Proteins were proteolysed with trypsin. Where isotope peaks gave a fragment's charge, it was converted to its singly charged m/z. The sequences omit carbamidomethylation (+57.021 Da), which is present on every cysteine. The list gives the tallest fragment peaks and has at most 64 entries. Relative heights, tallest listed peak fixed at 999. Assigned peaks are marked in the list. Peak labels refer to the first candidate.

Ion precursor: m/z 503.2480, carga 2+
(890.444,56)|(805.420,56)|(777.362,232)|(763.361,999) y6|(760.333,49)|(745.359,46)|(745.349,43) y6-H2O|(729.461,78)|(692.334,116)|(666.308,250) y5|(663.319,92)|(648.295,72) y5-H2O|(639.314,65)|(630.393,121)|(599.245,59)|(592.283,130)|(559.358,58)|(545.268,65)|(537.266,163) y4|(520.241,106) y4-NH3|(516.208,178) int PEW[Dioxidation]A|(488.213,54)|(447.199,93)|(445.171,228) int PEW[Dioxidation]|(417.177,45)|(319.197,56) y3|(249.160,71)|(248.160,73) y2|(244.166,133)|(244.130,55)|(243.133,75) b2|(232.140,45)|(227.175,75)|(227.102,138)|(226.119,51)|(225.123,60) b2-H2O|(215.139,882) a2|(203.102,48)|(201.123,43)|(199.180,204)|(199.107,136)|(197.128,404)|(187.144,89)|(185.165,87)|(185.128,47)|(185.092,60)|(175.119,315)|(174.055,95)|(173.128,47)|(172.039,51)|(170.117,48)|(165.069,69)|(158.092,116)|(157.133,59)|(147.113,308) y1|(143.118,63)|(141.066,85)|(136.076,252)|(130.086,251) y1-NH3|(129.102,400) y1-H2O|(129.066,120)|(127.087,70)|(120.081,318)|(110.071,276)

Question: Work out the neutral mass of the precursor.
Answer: A neutral mass of 1004.481 Da follows from (m/z − 1.00728) × 2.

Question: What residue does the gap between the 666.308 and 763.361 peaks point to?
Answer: The two peaks differ by 97.053; this matches proline (P), residue mass 97.053.

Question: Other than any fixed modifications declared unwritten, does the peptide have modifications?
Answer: Yes, the following: dioxidation on W5.

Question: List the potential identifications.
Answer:
- ELPEW[Dioxidation]ATK (0.90)

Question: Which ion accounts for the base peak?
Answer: The annotation at m/z 763.361 is y6, which stands for the last 6 residues (PEWATK), charge 1+.

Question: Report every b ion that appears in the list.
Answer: b2.

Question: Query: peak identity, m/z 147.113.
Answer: The signal at m/z 147.113 is annotated y1: the last residue (K), charge 1+.